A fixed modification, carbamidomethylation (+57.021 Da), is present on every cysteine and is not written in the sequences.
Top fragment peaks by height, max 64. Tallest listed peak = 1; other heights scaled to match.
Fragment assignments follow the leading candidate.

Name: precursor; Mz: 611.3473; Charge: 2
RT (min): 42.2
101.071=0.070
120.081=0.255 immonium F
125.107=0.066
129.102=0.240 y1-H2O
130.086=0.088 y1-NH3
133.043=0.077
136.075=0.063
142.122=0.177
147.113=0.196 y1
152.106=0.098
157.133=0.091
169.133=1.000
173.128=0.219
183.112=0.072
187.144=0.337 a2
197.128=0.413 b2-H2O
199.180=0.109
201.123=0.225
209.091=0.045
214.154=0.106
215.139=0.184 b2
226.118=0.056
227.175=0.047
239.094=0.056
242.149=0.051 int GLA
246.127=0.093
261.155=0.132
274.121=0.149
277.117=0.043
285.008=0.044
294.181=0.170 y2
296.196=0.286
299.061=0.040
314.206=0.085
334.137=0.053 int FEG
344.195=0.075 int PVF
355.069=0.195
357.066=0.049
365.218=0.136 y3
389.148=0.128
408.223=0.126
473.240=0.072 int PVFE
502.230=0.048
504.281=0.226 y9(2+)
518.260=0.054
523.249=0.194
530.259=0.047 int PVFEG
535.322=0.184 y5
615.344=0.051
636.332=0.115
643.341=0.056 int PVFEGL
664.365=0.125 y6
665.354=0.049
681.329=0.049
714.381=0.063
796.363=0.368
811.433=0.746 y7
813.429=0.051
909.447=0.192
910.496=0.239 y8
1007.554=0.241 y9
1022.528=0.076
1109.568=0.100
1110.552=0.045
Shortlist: {"LTPVFEGLAFK": 0.99}
Modified residues: none; Calculated mass: 1220.6805 Da; Mass error: -0.4 ppm; Matched intensity: 43%; Backbone bonds with an ion: 8 of 10; Protein match: Nuclear pore complex protein Nup160 (NUP160, Q12769); Residues: 1239-1249; Taxon: Homo sapiens; Observed mass: 1220.680 Da

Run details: Organism(s): Homo sapiens. Fragment ions were generated by HCD.